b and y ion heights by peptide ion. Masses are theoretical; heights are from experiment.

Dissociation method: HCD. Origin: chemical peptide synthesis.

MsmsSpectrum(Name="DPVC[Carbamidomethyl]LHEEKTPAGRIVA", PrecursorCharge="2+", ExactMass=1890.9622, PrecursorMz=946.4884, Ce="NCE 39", mz=[213.09, 312.16, 472.19, 515.33, 585.27, 654.36, 683.42, 722.33, 784.47, 790.91, 851.37, 888.97, 912.56, 1041.61, 1170.65, 1307.71, 1420.79], intensity=[53, 54, 46, 12, 14, 16, 100, 20, 40, 15, 13, 19, 52, 63, 54, 52, 9], annotation=["b2", "b3", "b4", "y5", "b5", "y12++", "y7", "b6", "y8", "y14++", "b7", "y16++", "y9", "y10", "y11", "y12", "y13"])

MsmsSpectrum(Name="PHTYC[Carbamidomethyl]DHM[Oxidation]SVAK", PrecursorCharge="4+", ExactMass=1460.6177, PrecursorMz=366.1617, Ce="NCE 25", mz=[147.11, 159.11, 218.15, 235.12, 250.12, 304.45, 317.22, 321.81, 336.17, 344.68, 353.47, 376.16, 402.19, 404.25, 456.18, 482.20, 499.23, 529.69, 551.29, 563.74, 573.21, 688.34, 803.37], intensity=[29, 3, 42, 100, 2, 7, 5, 3, 25, 11, 8, 2, 30, 12, 15, 48, 7, 13, 9, 4, 21, 4, 3], annotation=["y1", "y3++", "y2", "b2", "b4++", "b7+++", "y3", "y8+++", "b3", "y6++", "b8+++", "y9+++", "y7++", "y4", "b7++", "y8++", "b4", "b8++", "y5", "y9++", "b9++", "y6", "y7"])

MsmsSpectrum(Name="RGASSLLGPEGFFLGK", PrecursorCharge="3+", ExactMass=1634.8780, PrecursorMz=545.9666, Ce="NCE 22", mz=[147.11, 204.13, 285.17, 286.66, 317.22, 334.69, 343.20, 371.71, 399.21, 420.24, 447.74, 459.23, 464.29, 476.25, 484.76, 513.27, 532.79, 572.32, 586.81, 589.33, 611.36, 660.34, 668.38, 685.40, 716.88, 742.42, 745.39, 797.42, 894.47, 951.49, 968.52, 1025.54, 1064.58, 1172.61, 1319.67], intensity=[1, 9, 1, 5, 3, 1, 21, 22, 1, 2, 100, 9, 4, 85, 3, 3, 17, 80, 3, 1, 4, 4, 15, 50, 2, 41, 1, 6, 29, 33, 1, 1, 3, 1, 1], annotation=["y1", "y2", "b3", "b6++", "y3", "y6++", "b7++", "b8++", "y7++", "b9++", "y8++", "b5", "y4", "y9++", "b10++", "b11++", "y10++", "b6", "b12++", "y11++", "y5", "b13++", "y6", "b7", "b14++", "b8", "b15++", "y7", "y8", "y9", "b10", "b11", "y10", "b12", "b13"])

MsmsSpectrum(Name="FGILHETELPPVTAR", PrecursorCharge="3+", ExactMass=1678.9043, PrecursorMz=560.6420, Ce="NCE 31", mz=[175.12, 205.10, 246.16, 272.17, 318.18, 320.69, 347.20, 399.71, 446.27, 464.23, 520.77, 543.32, 568.32, 625.33, 640.38, 697.37, 753.46, 766.93, 798.41, 927.46, 983.55, 1040.54, 1112.59], intensity=[4, 2, 1, 19, 2, 100, 6, 1, 8, 4, 3, 95, 6, 2, 67, 8, 3, 2, 5, 36, 2, 24, 1], annotation=["y1", "b2", "y2", "y5++", "b3", "y6++", "y3", "b7++", "y4", "b8++", "b9++", "y5", "b5", "y11++", "y6", "b6", "y7", "y14++", "b7", "b8", "y9", "b9", "y10"])

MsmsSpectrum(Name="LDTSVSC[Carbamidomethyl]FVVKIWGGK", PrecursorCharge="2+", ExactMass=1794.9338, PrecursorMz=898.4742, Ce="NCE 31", mz=[147.11, 204.13, 229.12, 261.16, 447.24, 560.32, 640.84, 688.41, 784.42, 787.48, 1033.62, 1193.65, 1280.68], intensity=[21, 25, 62, 62, 100, 33, 23, 35, 24, 65, 29, 23, 79], annotation=["y1", "y2", "b2", "y3", "y4", "y5", "y11++", "y6", "y14++", "y7", "y9", "y10", "y11"])

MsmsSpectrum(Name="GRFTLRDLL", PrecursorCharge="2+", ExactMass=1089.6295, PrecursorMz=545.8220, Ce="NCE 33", mz=[132.10, 214.13, 245.19, 361.20, 366.22, 423.73, 439.26, 462.25, 480.27, 516.31, 517.31, 575.33, 629.40, 730.45, 731.43, 877.51, 959.54], intensity=[14, 13, 4, 2, 14, 100, 1, 5, 12, 13, 5, 12, 11, 20, 6, 41, 1], annotation=["y1", "b2", "y2", "b3", "b6++", "b7++", "y7++", "b4", "b8++", "y4", "y8++", "b5", "y5", "y6", "b6", "y7", "b8"])

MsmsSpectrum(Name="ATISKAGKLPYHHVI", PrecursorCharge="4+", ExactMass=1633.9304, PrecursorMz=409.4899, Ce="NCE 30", mz=[132.10, 173.09, 231.17, 368.23, 378.89, 383.21, 439.75, 450.59, 488.29, 501.30, 505.29, 521.97, 532.31, 567.82, 631.87, 668.35, 675.39, 702.89, 765.40, 878.49, 1134.64], intensity=[100, 13, 6, 10, 2, 19, 4, 14, 11, 2, 8, 6, 5, 12, 6, 5, 22, 2, 25, 4, 2], annotation=["y1", "b2", "y2", "y3", "y10+++", "y6++", "y7++", "y12+++", "y13+++", "b5", "y4", "y14+++", "y9++", "y10++", "y11++", "y5", "y12++", "b13++", "y6", "y7", "y10"])

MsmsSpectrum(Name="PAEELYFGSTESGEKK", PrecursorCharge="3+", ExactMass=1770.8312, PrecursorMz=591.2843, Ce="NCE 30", mz=[147.11, 169.10, 274.66, 275.21, 298.14, 389.70, 404.25, 427.18, 433.22, 461.27, 461.73, 535.26, 540.27, 548.30, 616.79, 673.34, 677.35, 703.33, 737.86, 778.39, 802.38, 837.90, 850.40, 865.43, 907.42, 922.45, 994.45, 1069.52, 1232.58], intensity=[17, 29, 4, 23, 33, 15, 2, 49, 26, 14, 25, 40, 86, 51, 13, 11, 44, 100, 8, 43, 27, 30, 8, 38, 9, 95, 3, 37, 8], annotation=["y1", "b2", "y5++", "y2", "b3", "y7++", "y3", "b4", "y8++", "y4", "y9++", "y10++", "b5", "y5", "y11++", "y12++", "y6", "b6", "y13++", "y7", "y14++", "y15++", "b7", "y8", "b8", "y9", "b9", "y10", "y11"])

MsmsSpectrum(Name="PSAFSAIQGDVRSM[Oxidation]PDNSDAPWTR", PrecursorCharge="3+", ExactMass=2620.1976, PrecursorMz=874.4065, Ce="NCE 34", mz=[175.12, 185.09, 256.13, 276.17, 403.20, 490.23, 559.30, 561.27, 615.32, 630.34, 674.35, 745.36, 774.85, 802.41, 824.38, 832.39, 910.41, 946.44, 974.43, 974.46, 1030.98, 1066.49, 1110.01, 1158.52, 1183.55], intensity=[23, 30, 46, 2, 7, 3, 15, 9, 2, 100, 3, 2, 2, 3, 17, 2, 4, 25, 7, 7, 5, 3, 4, 10, 2], annotation=["y1", "b2", "b3", "y2", "b4", "b5", "y4", "b6", "b12++", "y5", "b7", "y6", "y13++", "b8", "y14++", "y7", "y16++", "y8", "y17++", "b10", "y18++", "y19++", "y20++", "y10", "y21++"])

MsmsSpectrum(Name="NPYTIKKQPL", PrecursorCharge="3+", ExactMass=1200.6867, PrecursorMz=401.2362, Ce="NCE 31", mz=[132.10, 229.15, 307.21, 363.75, 414.27, 485.31, 495.80, 544.33, 613.40, 726.49, 827.53], intensity=[31, 100, 8, 11, 73, 20, 16, 16, 47, 8, 10], annotation=["y1", "y2", "y5++", "y6++", "y7++", "y4", "y8++", "y9++", "y5", "y6", "y7"])

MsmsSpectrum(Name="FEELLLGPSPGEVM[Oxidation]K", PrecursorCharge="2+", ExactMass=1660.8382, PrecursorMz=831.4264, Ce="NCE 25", mz=[147.11, 277.12, 294.15, 393.22, 406.16, 430.71, 515.77, 519.24, 522.26, 572.31, 628.85, 632.33, 676.33, 693.37, 745.41, 763.37, 802.43, 860.42, 917.44, 986.52, 1030.52, 1143.61, 1256.69, 1269.64, 1368.70, 1385.73, 1515.74], intensity=[2, 11, 4, 4, 20, 1, 1, 23, 1, 1, 1, 31, 18, 1, 16, 2, 10, 46, 100, 2, 46, 15, 4, 1, 1, 2, 1], annotation=["y1", "b2", "y2", "y3", "b3", "y8++", "y10++", "b4", "y4", "y11++", "y12++", "b5", "y6", "y13++", "b6", "y7", "b7", "y8", "y9", "b9", "y10", "y11", "y12", "b12", "b13", "y13", "b14"])

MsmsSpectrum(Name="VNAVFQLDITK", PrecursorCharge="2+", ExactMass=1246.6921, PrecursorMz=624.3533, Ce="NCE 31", mz=[147.11, 214.12, 248.16, 285.16, 359.21, 361.24, 384.22, 432.74, 476.27, 482.28, 531.29, 574.82, 589.36, 659.35, 717.41, 772.44, 864.48, 887.46, 963.55, 1034.59, 1148.63], intensity=[3, 61, 9, 75, 1, 8, 7, 4, 14, 1, 1, 1, 17, 1, 18, 1, 100, 1, 34, 39, 9], annotation=["y1", "b2", "y2", "b3", "y6++", "y3", "b4", "y7++", "y4", "y8++", "b5", "y10++", "y5", "b6", "y6", "b7", "y7", "b8", "y8", "y9", "y10"])

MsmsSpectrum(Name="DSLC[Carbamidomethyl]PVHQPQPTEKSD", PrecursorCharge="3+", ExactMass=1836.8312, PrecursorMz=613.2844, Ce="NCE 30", mz=[134.04, 203.07, 221.08, 316.15, 338.66, 349.17, 451.22, 469.21, 476.18, 478.21, 579.26, 583.78, 633.31, 672.30, 676.31, 681.84, 745.34, 761.85, 804.37, 809.36, 818.39, 852.90, 901.43, 937.42, 1029.48, 1034.47, 1162.53, 1166.54, 1265.61, 1362.66], intensity=[3, 30, 7, 20, 11, 25, 6, 1, 10, 12, 9, 25, 5, 2, 99, 100, 2, 46, 1, 3, 12, 1, 44, 8, 5, 1, 3, 7, 1, 3], annotation=["y1", "b2", "y2", "b3", "y6++", "y3", "y8++", "b8++", "b4", "y4", "y5", "y10++", "y11++", "b6", "y6", "y12++", "b13++", "y13++", "y7", "b7", "y14++", "b15++", "y8", "b8", "y9", "b9", "b10", "y10", "y11", "y12"])